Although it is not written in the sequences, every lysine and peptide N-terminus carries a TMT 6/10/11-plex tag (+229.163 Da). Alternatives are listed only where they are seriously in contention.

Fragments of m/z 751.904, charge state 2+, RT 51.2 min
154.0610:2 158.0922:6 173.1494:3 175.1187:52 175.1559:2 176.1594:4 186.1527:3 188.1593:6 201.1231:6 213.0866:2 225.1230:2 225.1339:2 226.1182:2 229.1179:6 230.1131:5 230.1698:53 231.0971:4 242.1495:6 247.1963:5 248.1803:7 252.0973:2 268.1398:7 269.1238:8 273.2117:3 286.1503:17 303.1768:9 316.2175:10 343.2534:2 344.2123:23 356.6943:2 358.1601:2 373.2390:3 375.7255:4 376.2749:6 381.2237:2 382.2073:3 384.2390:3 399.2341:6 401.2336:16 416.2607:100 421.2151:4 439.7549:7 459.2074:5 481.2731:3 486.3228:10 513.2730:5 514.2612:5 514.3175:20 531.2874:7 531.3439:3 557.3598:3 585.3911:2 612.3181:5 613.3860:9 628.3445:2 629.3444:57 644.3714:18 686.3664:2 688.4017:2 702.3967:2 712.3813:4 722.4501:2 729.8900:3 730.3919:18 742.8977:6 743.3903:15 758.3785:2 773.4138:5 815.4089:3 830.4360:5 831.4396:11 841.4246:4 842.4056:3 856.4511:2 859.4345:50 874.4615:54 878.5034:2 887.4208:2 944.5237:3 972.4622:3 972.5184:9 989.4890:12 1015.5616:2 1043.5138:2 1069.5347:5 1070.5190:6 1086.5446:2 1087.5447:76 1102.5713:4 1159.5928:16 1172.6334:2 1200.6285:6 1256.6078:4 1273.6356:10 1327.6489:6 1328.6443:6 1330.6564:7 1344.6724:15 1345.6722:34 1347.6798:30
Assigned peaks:
- 175.1187: y1
- 303.1768: y2
- 416.2607: y3
- 531.2874: y4
- 644.3714: y5
- 773.4138: y6
- 874.4615: y7
- 989.4890: y8
- 1102.5713: y9
- 1159.5928: y10
- 344.2123: b1
- 401.2336: b2
- 514.3175: b3
- 629.3444: b4
- 730.3919: b5
- 859.4345: b6
- 972.5184: b7
- 1087.5447: b8
- 1200.6285: b9
- 158.0922: y1-NH3
- 286.1503: y2-NH3
- 399.2341: y3-NH3
- 513.2730: y4-H2O
- 514.2612: y4-NH3
- 856.4511: y7-H2O
- 972.4622: y8-NH3
- 612.3181: b4-NH3
- 712.3813: b5-H2O
- 841.4246: b6-H2O
- 842.4056: b6-NH3
- 1069.5347: b8-H2O
- 1070.5190: b8-NH3
- 316.2175: a1
- 373.2390: a2
- 486.3228: a3
- 702.3967: a5
- 831.4396: a6
- 944.5237: a7
- 1172.6334: a9
- 742.8977: precursor-H2O++
- 743.3903: precursor-NH3++
- 201.1231: int LD-CO
- 213.0866: int TE-H2O
- 229.1179: int LD
- 231.0971: int TE
- 242.1495: int IQ
- 358.1601: int EID
- 459.2074: int LDTE
- 230.1698: whole tag
ID: NGLDTEIDIQR - 0.99
PTMs: only the fixed ones
Elemental formula: C60[13C]4H108N17[15N]O23
Theoretical neutral mass: 1501.7939 Da
Bond coverage: 10 of 10
Observed mass: 1501.793 Da
Residues whose order the peaks leave open: none

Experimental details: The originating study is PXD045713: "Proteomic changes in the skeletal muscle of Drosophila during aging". Derived from Drosophila melanogaster. Conditions of this sample: run type: fraction series; strain: w1118; material: thorax (skeletal muscle), male; mixed conditions: age 1 week and 8 weeks; fraction: 1. The protease here was trypsin. Measured on Orbitrap Fusion (HCD).